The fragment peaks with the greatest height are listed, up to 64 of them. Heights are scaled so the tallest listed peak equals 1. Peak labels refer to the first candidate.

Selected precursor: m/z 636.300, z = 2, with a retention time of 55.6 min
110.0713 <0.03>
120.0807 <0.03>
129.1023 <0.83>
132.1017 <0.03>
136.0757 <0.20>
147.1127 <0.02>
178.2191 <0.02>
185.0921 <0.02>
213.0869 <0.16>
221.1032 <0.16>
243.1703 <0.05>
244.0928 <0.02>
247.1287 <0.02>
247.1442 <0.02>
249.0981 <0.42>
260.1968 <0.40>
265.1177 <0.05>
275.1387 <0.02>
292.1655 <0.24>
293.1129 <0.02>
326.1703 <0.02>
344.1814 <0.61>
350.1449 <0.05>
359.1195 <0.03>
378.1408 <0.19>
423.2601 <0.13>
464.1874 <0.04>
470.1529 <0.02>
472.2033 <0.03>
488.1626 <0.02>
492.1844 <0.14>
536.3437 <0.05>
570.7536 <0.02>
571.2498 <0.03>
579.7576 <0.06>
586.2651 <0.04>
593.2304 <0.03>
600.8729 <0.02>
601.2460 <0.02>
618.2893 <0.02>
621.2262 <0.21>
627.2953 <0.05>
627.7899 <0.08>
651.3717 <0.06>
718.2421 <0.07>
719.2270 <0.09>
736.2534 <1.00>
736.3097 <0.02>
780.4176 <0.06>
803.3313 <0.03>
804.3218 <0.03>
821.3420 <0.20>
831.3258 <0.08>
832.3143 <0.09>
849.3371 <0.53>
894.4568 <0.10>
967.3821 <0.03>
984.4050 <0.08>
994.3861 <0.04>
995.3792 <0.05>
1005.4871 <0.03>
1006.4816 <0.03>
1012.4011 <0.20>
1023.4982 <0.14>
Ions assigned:
m/z 110.0713: imm. H
m/z 132.1017: y1
m/z 136.0757: imm. Y
m/z 221.1032: a2
m/z 243.1703: y2-NH3
m/z 244.0928: internal EN
m/z 249.0981: b2
m/z 260.1968: y2
m/z 292.1655: internal YK
m/z 350.1449: a3
m/z 359.1195: internal NED
m/z 378.1408: b3
m/z 423.2601: y3
m/z 464.1874: a4
m/z 472.2033: internal NEDI
m/z 488.1626: internal ENED
m/z 492.1844: b4
m/z 536.3437: y4
m/z 570.7536: b9++
m/z 571.2498: b9++ M+1
m/z 593.2304: a5
m/z 621.2262: b5
m/z 627.2953: prec-H2O++
m/z 627.7899: prec-NH3++
m/z 651.3717: y5
m/z 718.2421: b6-H2O
m/z 719.2270: b6-NH3
m/z 736.2534: b6
m/z 780.4176: y6
m/z 821.3420: a7
m/z 831.3258: b7-H2O
m/z 832.3143: b7-NH3
m/z 849.3371: b7
m/z 894.4568: y7
m/z 984.4050: a8
m/z 994.3861: b8-H2O
m/z 995.3792: b8-NH3
m/z 1005.4871: y8-H2O
m/z 1006.4816: y8-NH3
m/z 1012.4011: b8
m/z 1023.4982: y8
Rank 1: (-17.03)-QHENEDIYKL [0.99]
Monoisotopic mass: 1270.5830 Da | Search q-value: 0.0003 | Protein match: Importin subunit alpha-4 (KPNA3, O00505) | Residues whose order the peaks leave open: Q1-H2

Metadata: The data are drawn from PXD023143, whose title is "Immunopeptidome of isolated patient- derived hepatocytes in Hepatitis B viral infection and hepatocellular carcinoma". Origin (species): Homo sapiens. Sample details: extract: HLA-I bound peptides (immunoprecipitation). The peptides were analyzed without enzymatic digestion. For these measurements the instrument was Orbitrap Fusion Lumos and fragmentation was done by HCD.